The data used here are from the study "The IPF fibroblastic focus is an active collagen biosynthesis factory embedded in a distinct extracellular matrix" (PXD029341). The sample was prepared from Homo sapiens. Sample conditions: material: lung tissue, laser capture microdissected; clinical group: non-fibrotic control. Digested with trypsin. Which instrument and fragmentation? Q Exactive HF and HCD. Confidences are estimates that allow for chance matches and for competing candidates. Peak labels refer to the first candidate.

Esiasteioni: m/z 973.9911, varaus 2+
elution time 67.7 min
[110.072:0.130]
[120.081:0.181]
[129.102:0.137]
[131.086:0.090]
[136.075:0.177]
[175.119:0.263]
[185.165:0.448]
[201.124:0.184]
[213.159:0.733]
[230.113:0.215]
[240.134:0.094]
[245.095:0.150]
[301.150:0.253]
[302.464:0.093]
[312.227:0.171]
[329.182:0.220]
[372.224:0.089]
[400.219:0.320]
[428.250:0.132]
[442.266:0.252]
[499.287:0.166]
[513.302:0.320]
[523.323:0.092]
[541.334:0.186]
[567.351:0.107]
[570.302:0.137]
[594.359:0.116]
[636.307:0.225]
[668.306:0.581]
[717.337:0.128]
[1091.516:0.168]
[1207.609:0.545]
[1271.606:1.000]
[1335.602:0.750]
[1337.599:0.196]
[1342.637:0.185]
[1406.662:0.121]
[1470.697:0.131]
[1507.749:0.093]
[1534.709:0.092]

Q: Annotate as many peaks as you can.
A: 175.119 (y1+), 570.302 (y4+), 717.337 (y5+), 1091.516 (y9+), 1335.602 (y11+), 668.306 (y11++), 1534.709 (y14+), 213.159 (b2+), 312.227 (b3+), 541.334 (b6+), 1271.606 (y11-CH4SO+), 636.307 (y11-CH4SO++), 1342.637 (y12-CH4SO+), 1470.697 (y14-CH4SO+), 523.323 (b6-H2O+), 594.359 (b7-H2O+), 185.165 (a2+), 201.124 (internal VT), 230.113 (internal TGA), 240.134 (internal AAP), 245.095 (internal PM[+15.9949]), 301.150 (internal TGAA), 329.182 (internal VTGA), 120.081 (Imm-F)

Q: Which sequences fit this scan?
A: VIVTGAAPM[+15.9949]STSVM[+15.9949]TFFR (confidence 99%)